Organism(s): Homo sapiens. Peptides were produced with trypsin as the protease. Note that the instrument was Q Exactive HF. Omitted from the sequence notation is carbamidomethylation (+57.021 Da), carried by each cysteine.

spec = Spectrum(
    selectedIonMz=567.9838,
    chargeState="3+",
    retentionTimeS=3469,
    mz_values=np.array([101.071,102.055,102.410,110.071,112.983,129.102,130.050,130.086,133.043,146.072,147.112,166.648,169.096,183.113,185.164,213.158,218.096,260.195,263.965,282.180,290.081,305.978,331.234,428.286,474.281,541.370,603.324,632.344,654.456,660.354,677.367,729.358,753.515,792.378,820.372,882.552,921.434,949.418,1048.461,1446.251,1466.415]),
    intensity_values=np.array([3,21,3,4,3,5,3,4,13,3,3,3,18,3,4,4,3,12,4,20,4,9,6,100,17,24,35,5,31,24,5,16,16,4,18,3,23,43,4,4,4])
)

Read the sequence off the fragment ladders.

With m/z 567.9838 and charge 3+, the precursor has a neutral mass of 1700.930 Da.

y series, reading in from the C-terminus, initial value water plus a proton (19.018):
y1 147.112: +128.094 = K
y2 260.195: +113.083 = L/I
y3 331.234: +71.039 = A
y4 428.286: +97.052 = P
y5 541.370: +113.084 = L/I
y6 654.456: +113.086 = L/I
y7 753.515: +99.059 = V
y8 882.552: +129.037 = E
Remaining mass between the last y ion and MH+: 819.38 = an unread stretch

For the b series, read from the N-terminus and start from a proton (1.007):
b 474.281: +473.274 = an unread stretch
b 603.324: +129.043 = E
b 660.354: +57.030 = G
b 820.372: +160.018 = C(+57.02)
b 949.418: +129.046 = E

Reading, N- to C-terminus: {473.274}EGCEVLLPALK (unresolved stretches are given as masses). Each L may be isoleucine.

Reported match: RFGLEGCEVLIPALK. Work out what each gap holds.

RFGL weighs 473.275, for the gap of 473.274.
The peptide's calculated mass is 1700.928 Da.

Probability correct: 0.99
Marked peaks:
y1	147.112
y2	260.195
y3	331.234
y4	428.286
y5	541.370
y6	654.456
y7	753.515
y8	882.552
b4	474.281
b5	603.324
b6	660.354
b7	820.372
b8	949.418
y1-H2O	129.102
y1-NH3	130.086
a7	792.378
PA internal	169.096
VL-CO internal	185.164
VL internal	213.158
IPA internal	282.180
CE internal	290.081
imm(E)	102.055
imm(C(cam))	133.043